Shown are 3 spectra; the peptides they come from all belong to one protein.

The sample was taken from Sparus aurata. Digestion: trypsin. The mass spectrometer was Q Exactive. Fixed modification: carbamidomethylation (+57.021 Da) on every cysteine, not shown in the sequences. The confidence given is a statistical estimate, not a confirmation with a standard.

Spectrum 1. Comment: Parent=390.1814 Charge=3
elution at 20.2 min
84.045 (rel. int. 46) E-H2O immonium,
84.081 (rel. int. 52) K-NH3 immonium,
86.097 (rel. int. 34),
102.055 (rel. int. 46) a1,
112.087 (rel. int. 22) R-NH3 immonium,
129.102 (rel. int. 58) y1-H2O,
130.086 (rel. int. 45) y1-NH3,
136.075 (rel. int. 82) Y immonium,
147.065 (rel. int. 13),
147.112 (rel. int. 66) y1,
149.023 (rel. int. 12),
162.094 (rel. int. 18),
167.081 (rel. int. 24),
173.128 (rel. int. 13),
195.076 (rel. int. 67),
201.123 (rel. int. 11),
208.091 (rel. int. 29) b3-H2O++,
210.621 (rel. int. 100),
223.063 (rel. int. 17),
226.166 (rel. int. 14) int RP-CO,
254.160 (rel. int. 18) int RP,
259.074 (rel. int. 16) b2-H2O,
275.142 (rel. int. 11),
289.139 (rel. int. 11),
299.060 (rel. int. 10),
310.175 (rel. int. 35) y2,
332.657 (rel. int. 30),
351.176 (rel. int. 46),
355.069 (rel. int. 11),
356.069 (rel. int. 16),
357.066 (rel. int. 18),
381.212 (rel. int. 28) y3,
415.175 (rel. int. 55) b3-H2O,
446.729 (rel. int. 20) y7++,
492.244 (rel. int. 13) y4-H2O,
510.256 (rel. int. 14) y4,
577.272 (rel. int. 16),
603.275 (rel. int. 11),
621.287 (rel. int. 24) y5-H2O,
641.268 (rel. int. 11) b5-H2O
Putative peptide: EM[Oxidation]RPEEAYK (near certain, 99%)

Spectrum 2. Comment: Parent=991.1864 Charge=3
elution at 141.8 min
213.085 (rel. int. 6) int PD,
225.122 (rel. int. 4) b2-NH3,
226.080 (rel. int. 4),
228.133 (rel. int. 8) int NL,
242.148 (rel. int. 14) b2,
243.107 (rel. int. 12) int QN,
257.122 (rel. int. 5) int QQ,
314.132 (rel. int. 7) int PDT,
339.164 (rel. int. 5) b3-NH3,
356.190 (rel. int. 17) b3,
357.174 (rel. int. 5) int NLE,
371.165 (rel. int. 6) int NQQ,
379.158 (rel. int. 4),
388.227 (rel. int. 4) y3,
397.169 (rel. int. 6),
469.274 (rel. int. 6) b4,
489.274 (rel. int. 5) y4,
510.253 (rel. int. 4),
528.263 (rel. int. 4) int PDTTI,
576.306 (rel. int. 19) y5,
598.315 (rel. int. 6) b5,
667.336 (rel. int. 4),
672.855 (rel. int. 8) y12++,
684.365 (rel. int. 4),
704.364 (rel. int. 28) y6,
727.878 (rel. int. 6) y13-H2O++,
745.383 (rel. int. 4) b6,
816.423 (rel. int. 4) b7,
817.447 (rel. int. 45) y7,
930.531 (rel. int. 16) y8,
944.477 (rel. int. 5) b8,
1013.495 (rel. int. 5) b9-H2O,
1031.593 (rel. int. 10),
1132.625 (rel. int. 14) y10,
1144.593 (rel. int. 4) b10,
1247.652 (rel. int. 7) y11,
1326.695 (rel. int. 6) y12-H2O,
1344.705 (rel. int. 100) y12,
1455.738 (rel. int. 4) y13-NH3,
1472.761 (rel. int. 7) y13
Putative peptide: LQNLEFAQSLLNQQPDTTIIQSTNVR (near certain, 99%)

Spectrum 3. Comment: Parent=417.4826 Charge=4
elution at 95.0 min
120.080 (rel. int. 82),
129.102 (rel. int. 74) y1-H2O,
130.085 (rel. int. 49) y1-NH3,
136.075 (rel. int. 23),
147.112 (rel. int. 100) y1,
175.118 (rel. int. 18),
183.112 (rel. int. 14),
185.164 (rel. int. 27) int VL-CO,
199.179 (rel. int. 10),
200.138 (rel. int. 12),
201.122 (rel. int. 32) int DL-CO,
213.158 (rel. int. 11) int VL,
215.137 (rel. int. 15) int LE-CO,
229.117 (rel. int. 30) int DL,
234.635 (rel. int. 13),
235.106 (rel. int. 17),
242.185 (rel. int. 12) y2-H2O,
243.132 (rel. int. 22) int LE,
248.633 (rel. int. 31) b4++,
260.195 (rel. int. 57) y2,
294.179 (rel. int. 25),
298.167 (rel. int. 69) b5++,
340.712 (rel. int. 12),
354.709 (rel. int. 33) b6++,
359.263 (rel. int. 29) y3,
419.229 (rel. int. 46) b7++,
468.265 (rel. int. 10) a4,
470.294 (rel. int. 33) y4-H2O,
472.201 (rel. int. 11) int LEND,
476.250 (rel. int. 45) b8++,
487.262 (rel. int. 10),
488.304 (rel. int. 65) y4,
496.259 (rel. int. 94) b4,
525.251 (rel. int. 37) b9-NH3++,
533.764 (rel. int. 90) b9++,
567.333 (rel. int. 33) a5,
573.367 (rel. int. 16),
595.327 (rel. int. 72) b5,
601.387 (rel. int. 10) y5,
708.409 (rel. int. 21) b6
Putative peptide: RTTHVLENDLEVLK (near certain, 99%)

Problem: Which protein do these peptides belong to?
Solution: Periplakin (PPL, A0A671V0I1).